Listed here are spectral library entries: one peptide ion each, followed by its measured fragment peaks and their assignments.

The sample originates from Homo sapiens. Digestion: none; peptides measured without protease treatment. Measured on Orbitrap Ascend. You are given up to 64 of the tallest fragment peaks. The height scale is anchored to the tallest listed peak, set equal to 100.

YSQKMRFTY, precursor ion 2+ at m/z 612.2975
1223.575|46
1222.656|100
1060.524|16 [y8+]
991.445|9
973.490|8 [y7+]
955.481|10 [y7-H2O+]
941.397|5
920.403|5
845.433|20 [y6+]
784.329|3
764.315|11
724.295|3
717.339|10 [y5+]
670.292|4
618.225|3
603.787|5 [p-NH3++]
594.778|4
586.297|4 [y4+]
572.773|3
538.297|9
529.292|3
528.062|2
521.763|3 [b8++]
506.225|4
479.234|3
450.199|8
441.177|3
421.170|3
404.146|3
393.178|3
372.150|2
361.158|5
357.067|4
355.071|3
344.193|2 [internal SQK]
322.139|4
305.820|3
299.141|5
293.113|7
292.130|7
283.129|7 [y2+]
265.118|7 [y2-H2O+]
258.109|3
249.124|4
247.108|6
240.098|6
237.123|10
231.112|3
231.099|3
226.082|3
223.107|4 [a2+]
221.129|6
192.102|3
183.714|2
182.081|29 [y1+]
176.107|3
165.055|19
147.044|3
136.076|47 [immonium Y]
129.102|5
129.066|4
123.044|3
120.081|11 [immonium F]
119.049|2
Confidence: very high, 99%

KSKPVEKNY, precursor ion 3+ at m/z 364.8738
1075.579|43
1057.551|8
1030.563|56
1012.546|9
964.509|12 [y8+]
912.517|17
894.507|13 [b8-NH3+]
801.451|8
784.422|4
783.434|6
780.462|11 [b7-NH3+]
765.423|6
749.384|65 [y6+]
732.360|10 [y6-NH3+]
704.369|9
703.376|4
679.379|5
669.392|11 [b6+]
615.340|3
586.322|9
568.310|11 [internal PVEKN]
553.260|11 [y4+]
551.283|5
550.298|6
535.251|6 [y4-H2O+]
508.240|3
495.328|39
465.276|5
454.266|12 [internal KPVE]
442.230|4
439.243|4 [y7++]
424.221|9 [y3+]
395.240|11
384.261|10
372.188|6 [internal EKN]
344.230|4 [b3+]
343.863|9
343.201|5
327.203|7 [b3-NH3+]
326.172|10 [internal PVE]
296.124|5 [y2+]
261.156|3
258.146|4
253.156|3
240.134|25
231.124|3
226.119|5
216.135|23 [b2+]
208.109|4
199.108|6 [b2-NH3+]
197.129|4
196.108|3
182.081|15 [y1+]
171.113|5
169.134|14
165.055|16
147.044|3
136.076|76 [immonium Y]
135.035|4
129.102|100
123.044|3
120.081|3
119.049|8
110.071|13
Confidence: very high, 99%

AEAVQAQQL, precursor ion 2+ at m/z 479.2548
826.407|8 [b8+]
756.375|13
698.346|7 [b7+]
626.325|6
587.313|15 [y5+]
570.288|37 [b6+]
569.328|7
569.306|14
567.313|6
553.263|8 [b6-NH3+]
552.278|9 [b6-H2O+]
542.291|7 [a6+]
525.267|6
499.251|27 [b5+]
498.269|11
481.239|10 [b5-H2O+]
461.180|7
459.256|6 [y4+]
456.219|12 [internal QAQQ]
454.192|10
442.229|15 [y4-NH3+]
439.192|11
427.230|6 [internal VQAQ]
425.202|6
410.203|6
400.181|9
388.219|13 [y3+]
383.228|7
383.155|11
382.172|7
371.192|55 [b4+]
370.208|32 [y3-H2O+]
367.139|26
365.143|21
354.166|24
353.182|9 [b4-H2O+]
343.197|27 [a4+]
328.162|38 [internal QAQ]
325.186|7
311.136|24
310.150|7
308.161|12
299.172|31 [internal AVQ]
272.124|96 [b3+]
260.161|33 [y2+]
257.125|19 [internal QQ]
243.134|55 [y2-NH3+]
242.150|63 [y2-H2O+]
240.098|25
228.134|12 [internal VQ]
201.087|100 [b2+]
200.103|30 [internal QA]
197.128|16
185.077|7
182.093|6
173.128|9
173.092|90 [a2+]
171.113|7 [internal AV]
155.082|28
143.118|16 [internal AV-CO]
136.076|8
132.102|16 [y1+]
129.102|7
120.081|10
Confidence: very high, 98%